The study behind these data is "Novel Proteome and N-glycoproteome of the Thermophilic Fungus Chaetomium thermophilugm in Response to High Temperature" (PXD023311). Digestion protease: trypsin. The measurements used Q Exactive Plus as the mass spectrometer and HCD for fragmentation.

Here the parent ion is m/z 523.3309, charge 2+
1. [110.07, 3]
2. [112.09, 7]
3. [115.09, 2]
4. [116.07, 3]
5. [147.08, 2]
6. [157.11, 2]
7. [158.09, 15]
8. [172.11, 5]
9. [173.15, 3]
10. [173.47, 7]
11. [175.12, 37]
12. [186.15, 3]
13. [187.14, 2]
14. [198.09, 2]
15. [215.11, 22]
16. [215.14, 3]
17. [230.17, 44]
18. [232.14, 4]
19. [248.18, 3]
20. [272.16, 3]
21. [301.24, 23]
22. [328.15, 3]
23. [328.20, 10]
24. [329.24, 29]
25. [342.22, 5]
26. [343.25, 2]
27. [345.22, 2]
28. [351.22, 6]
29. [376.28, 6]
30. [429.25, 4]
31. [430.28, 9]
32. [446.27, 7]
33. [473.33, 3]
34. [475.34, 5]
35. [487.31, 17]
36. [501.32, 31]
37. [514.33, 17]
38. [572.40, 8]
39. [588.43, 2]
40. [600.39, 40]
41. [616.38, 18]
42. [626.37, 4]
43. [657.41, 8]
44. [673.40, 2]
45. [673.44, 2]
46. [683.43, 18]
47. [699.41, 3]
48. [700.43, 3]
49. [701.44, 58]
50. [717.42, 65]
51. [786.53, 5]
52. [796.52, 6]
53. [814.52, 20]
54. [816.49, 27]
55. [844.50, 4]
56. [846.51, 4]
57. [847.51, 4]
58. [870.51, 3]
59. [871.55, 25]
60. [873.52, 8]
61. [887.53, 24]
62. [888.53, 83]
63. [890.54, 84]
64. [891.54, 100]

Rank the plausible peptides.
1) [TMT6plex]-VTGITLGR (confidence 0.99)

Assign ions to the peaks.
{"112.09": "imm. R-NH3", "157.11": "y1-H2O", "158.09": "y1-NH3", "175.12": "y1", "187.14": "int IT-CO", "215.11": "y2-NH3", "215.14": "int IT", "230.17": "tag ion", "232.14": "y2", "272.16": "int TGI", "301.24": "a1", "328.20": "y3-NH3", "329.24": "b1", "345.22": "y3", "429.25": "y4-NH3", "430.28": "b2", "446.27": "y4", "487.31": "b3", "514.33": "parent-H2O^2", "572.40": "a4", "600.39": "b4", "616.38": "y6", "673.44": "a5", "683.43": "b5-H2O", "699.41": "y7-H2O", "701.44": "b5", "717.42": "y7", "786.53": "a6", "796.52": "b6-H2O", "814.52": "b6", "871.55": "b7"}

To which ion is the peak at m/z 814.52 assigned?
m/z 814.52 is assigned as b6, that is, the first 6 residues (VTGITL), charge 1+.